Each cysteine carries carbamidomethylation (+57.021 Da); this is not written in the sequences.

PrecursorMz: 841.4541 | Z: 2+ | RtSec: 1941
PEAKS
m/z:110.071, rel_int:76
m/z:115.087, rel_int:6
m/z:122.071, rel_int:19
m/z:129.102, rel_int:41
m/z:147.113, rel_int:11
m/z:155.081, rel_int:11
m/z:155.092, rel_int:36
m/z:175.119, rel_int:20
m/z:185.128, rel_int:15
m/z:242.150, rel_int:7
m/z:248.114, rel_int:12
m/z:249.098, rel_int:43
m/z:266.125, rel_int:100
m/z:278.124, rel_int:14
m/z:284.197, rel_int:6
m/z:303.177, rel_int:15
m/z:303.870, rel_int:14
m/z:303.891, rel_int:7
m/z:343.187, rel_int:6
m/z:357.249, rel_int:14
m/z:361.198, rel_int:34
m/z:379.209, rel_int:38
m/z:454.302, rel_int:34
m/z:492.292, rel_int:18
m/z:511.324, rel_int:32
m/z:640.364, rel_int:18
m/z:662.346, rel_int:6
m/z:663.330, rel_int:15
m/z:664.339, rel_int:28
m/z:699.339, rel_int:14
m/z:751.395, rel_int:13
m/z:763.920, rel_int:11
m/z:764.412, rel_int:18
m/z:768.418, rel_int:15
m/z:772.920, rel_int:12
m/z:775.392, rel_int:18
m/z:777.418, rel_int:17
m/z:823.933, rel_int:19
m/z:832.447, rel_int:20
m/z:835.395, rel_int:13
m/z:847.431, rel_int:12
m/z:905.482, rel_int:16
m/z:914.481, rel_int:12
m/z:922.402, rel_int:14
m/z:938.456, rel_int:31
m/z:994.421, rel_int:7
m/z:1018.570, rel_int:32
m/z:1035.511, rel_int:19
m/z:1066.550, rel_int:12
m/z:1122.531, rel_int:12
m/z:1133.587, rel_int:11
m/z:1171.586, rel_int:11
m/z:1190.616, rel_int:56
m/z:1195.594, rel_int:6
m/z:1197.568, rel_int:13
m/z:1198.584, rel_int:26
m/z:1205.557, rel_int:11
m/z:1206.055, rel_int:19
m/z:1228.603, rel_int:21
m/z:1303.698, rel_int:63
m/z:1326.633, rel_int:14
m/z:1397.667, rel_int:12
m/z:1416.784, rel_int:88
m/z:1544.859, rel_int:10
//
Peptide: HQLLGDLHQEGPPLK
Certainty: secure, 99%
Other possibilities: none close
Monoisotopic mass: 1680.8948 Da; Share of listed intensity explained: 68%; Backbone bonds with an ion: 13 of 14; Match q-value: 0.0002; Protein: Microtubule-associated protein tau (MAPT, P10636); Residues: 190-204; Protein's organism: Homo sapiens; Order taken from the database: P13-L14
What each peak is: y1 at 147.113 | y3 at 357.249 | y4 at 454.302 | y5 at 511.324 | y6 at 640.364 | y7 at 768.418 | y8 at 905.482 | y9 at 1018.570 | y10 at 1133.587 | y11 at 1190.616 | y12 at 1303.698 | y13 at 1416.784 | y14^2+ at 772.920 | b2 at 266.125 | b3 at 379.209 | b4 at 492.292 | b6 at 664.339 | b7 at 777.418 | b8 at 914.481 | b10 at 1171.586 | b11 at 1228.603 | b12^2+ at 663.330 | y1-18 at 129.102 | y7-17 at 751.395 | y14-18^2+ at 763.920 | y14-17^2+ at 764.412 | b2-18 at 248.114 | b2-17 at 249.098 | b3-18 at 361.198 | precursor-18^2+ at 832.447 | GP internal at 155.081 | QL internal at 242.150 | LLG internal at 284.197 | imm(H) at 110.071

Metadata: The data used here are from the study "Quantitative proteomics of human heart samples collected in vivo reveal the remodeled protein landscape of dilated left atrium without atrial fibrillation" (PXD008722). Sample from Homo sapiens. Sample details: material: right atrium biopsy; clinical group: mitral valve regurgitation; fraction: 1. The protease here was trypsin. Measured on Q Exactive (HCD).